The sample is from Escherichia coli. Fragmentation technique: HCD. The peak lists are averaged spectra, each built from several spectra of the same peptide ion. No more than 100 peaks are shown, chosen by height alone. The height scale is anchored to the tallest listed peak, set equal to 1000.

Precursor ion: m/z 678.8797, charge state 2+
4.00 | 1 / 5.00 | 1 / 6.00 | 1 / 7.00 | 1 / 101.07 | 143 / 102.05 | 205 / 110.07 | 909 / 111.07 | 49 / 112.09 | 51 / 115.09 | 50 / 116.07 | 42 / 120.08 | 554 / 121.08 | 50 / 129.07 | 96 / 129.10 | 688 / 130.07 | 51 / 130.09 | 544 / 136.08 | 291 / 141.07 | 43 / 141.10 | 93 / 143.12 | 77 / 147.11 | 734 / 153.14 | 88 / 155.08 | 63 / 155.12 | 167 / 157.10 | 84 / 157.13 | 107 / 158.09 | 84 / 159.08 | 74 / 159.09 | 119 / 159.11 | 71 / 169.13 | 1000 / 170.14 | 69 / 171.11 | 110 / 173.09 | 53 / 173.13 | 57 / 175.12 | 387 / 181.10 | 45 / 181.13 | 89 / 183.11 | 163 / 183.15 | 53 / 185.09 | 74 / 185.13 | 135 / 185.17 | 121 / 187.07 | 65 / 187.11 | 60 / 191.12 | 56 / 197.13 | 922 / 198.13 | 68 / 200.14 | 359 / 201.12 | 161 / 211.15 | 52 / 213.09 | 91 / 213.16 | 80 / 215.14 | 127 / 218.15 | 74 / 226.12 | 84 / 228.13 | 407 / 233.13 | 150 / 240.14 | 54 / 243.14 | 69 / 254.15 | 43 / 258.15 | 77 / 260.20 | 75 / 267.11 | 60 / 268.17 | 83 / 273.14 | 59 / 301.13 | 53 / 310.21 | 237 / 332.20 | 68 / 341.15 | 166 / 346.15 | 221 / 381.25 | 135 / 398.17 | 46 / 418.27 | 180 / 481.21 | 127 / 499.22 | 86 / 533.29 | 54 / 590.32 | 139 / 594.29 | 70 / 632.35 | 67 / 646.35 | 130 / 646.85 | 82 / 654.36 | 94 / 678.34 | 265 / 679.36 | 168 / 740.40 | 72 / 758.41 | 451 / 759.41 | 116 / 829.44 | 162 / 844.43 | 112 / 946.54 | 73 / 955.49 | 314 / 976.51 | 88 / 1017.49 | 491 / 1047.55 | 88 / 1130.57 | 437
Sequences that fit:
1) PVIAFAPAGDGTLK (confident, 99%)
Modifications: none | Molecular formula: C63H101N15O18 | Theoretical neutral mass: 1355.7449 Da | Intensity explained: 43% | Bond coverage: 10 of 13 | From protein: Single-stranded-DNA-specific exonuclease RecJ (recJ, P21893) | Residues: 384-397 | Organism: Escherichia coli
Labelled peaks: 120.08: Imm-F, 121.08: Imm-F iso1, 129.10: y1-H2O, 130.09: y1-NH3, 147.11: y1, 169.13: a2, 170.14: a2 iso1, 197.13: b2, 198.13: b2 iso1, 226.12: int(PAG), 240.14: int(APA), 260.20: y2, 310.21: b3, 332.20: int(IAF), 341.15: int(PAGD), 381.25: b4, 398.17: int(PAGDG), 418.27: y4, 499.22: int(PAGDGT), 533.29: y5, 590.32: y6, 740.40: y8-H2O, 758.41: y8, 759.41: y8 iso1, 829.44: y9, 976.51: y10, 1047.55: y11